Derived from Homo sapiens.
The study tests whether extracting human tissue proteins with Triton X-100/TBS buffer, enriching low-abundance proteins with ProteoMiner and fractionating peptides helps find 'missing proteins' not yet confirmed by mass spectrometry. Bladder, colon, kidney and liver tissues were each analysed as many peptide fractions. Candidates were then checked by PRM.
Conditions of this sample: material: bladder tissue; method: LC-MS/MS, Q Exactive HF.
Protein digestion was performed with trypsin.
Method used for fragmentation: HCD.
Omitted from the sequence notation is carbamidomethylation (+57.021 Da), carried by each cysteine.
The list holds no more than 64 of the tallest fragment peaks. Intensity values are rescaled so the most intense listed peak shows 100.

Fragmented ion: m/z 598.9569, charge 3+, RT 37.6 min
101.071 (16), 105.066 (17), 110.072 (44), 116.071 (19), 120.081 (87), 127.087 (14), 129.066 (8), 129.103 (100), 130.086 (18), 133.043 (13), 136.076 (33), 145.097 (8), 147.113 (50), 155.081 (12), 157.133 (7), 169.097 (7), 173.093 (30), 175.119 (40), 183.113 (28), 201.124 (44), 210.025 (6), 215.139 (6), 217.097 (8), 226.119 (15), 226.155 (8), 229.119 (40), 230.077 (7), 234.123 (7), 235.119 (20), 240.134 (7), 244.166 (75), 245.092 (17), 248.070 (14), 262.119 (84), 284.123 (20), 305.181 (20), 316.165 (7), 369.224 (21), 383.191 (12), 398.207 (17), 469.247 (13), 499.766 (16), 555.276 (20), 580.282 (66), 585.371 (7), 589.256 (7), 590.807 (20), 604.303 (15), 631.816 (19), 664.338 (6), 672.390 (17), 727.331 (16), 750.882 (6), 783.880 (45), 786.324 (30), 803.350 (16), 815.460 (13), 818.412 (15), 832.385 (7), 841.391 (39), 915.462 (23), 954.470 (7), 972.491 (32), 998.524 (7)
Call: LDLCSPHGPPGPEGHPK
Reliability: 99%
Modified residues: only the fixed ones | Calculated monoisotopic mass: 1793.8519 Da | Intensity explained: 43% | Cleavages seen: 11 of 16 | Source protein: Transcription factor Gibbin (AHDC1, Q5TGY3) | Protein's organism: Homo sapiens | Observed mass: 1793.849 Da | Order not fixed by the main ion series: C4-S5, P10-G11, P12-H15
Fragment ions:
y_1-H2O: 129.103
y_2: 244.166
y_1: 147.113
y_15 2+: 783.880
a_2: 201.124
H immonium: 110.072
b_2: 229.119
y_16 2+: 841.391
y_10: 972.491
y_9: 915.462
GPE internal: 284.123
y_11 2+: 555.276
y_1-NH3: 130.086
y_14 2+: 727.331
y_8: 818.412
C(cam) immonium: 133.043
y_2-H2O: 226.155
y_16-H2O 2+: 832.385
y_10-H2O: 954.470
b_5: 589.256
y_6: 664.338